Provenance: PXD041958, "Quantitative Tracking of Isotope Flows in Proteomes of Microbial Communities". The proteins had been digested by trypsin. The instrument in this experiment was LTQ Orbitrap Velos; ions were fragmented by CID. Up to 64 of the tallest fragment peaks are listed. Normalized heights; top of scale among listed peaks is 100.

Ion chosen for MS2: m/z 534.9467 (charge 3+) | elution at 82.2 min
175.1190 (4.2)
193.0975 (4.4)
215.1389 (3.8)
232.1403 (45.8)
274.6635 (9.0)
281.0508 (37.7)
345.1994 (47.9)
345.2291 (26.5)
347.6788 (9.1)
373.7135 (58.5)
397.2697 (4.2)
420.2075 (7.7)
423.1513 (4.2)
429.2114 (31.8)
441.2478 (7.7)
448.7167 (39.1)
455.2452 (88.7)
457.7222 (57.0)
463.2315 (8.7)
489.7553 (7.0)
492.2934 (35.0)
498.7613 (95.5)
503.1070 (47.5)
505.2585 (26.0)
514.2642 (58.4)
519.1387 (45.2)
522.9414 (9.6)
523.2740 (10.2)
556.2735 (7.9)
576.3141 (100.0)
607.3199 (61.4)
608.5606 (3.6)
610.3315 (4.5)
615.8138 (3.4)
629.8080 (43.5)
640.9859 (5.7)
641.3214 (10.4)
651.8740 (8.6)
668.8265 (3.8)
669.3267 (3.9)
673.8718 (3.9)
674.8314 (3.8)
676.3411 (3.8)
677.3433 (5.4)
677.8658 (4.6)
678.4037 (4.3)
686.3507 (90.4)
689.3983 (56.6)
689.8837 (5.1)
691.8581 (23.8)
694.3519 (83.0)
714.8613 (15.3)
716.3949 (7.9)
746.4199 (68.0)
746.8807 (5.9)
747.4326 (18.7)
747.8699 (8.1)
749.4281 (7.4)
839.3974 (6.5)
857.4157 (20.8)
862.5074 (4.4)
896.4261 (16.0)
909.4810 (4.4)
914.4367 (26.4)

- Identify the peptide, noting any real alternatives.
  1. HIDPILGYSDFIGR, probability 0.99

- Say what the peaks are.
  y1+ +R at 175.12 | y2+ +G at 232.14 | y4+ +FI at 492.29 | y5+ +D at 607.32 | y6+ +S at 694.35 | y6++ at 347.68 | y7+ +Y at 857.42 | y7++ at 429.21 | y8+ +G at 914.44 | y8++ at 457.72 | y9++ +L at 514.26 | b4+ at 463.23 | b5+ +I at 576.31 | b6+ +L at 689.40 | b6++ at 345.20 | b7+ +G at 746.42 | b7++ at 373.71 | b8+ +Y at 909.48 | b8++ at 455.25 | b9++ +S at 498.76 | b10++ +D at 556.27 | b11++ +F at 629.81 | b12++ +I at 686.35 | b13++ +G at 714.86 | y6-H2O+ at 676.34 | y7-H2O+ at 839.40 | y7-H2O++ at 420.21 | y8-H2O+ at 896.43 | y8-H2O++ at 448.72 | y9-H2O++ at 505.26 | y11-H2O++ at 610.33 | b9-H2O++ at 489.76 | b12-H2O++ at 677.34 | int(GYSD) at 423.15

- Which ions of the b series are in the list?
  b4, b5, b6, b7, b8, b9, b10, b11, b12 and b13.

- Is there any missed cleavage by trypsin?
  No.

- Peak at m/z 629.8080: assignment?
  The ion b11++ gives the peak at m/z 629.8080; it corresponds to the first 11 residues (HIDPILGYSDF), charge 2+.